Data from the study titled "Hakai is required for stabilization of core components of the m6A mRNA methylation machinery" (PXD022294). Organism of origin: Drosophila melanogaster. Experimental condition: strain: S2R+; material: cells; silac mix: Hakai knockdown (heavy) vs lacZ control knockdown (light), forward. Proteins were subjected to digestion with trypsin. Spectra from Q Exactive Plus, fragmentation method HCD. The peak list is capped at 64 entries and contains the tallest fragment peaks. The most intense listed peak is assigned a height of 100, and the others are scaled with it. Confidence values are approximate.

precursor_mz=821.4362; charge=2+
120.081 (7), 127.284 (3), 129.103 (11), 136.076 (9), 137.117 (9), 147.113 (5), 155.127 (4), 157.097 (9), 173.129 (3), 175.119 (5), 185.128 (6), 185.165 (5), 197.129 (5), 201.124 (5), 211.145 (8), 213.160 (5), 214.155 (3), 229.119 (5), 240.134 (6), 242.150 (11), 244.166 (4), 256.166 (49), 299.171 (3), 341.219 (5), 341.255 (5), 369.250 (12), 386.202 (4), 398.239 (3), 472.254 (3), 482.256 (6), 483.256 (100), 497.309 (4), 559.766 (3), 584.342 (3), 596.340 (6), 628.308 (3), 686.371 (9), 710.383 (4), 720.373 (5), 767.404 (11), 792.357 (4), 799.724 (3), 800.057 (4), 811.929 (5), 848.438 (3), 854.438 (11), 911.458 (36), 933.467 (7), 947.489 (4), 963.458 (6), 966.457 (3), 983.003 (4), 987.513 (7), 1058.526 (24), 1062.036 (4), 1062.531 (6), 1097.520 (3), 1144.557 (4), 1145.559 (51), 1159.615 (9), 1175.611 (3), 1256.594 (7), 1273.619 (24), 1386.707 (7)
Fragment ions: {"y(1) +R(+10)": 185.128, "y(2) +N": 299.171, "y(3) +S": 386.202, "y(4) +P": 483.256, "y(5) +I": 596.340, "y(6) +N": 710.383, "y(7) +G": 767.404, "y(8) +S": 854.438, "y(9) +G": 911.458, "y(10) +F": 1058.526, "y(11) +S": 1145.559, "y(12) +Q": 1273.619, "y(13) +L": 1386.707, "b(2) +GV": 157.097, "b(3) +V": 256.166, "b(4) +L": 369.250, "b(5) +Q": 497.309, "b(6) +S": 584.342, "b(12)": 1159.615, "y(12)-NH3": 1256.594, "y(12)-H2O++": 628.308, "a(2)": 129.103, "a(4)": 341.255, "internal VL-CO": 185.165, "internal IP": 211.145, "internal VL": 213.160, "internal LQ-CO": 214.155, "internal LQ": 242.150, "internal VLQ": 341.219, "Imm-F": 120.081}
Plausible peptides:
1. GVVLQSFGSGNIPSNR(+10) - 99%
PTMs: a heavy SILAC label on R16 | Elemental formula: C64[13C]6H114N18[15N]4O23 | Calculated monoisotopic mass: 1640.8510 Da | Bond coverage: 14 of 15 | Protein: asparaginase (CG-6428, Q9W4N6) | Stretches of unproven order: G1-V2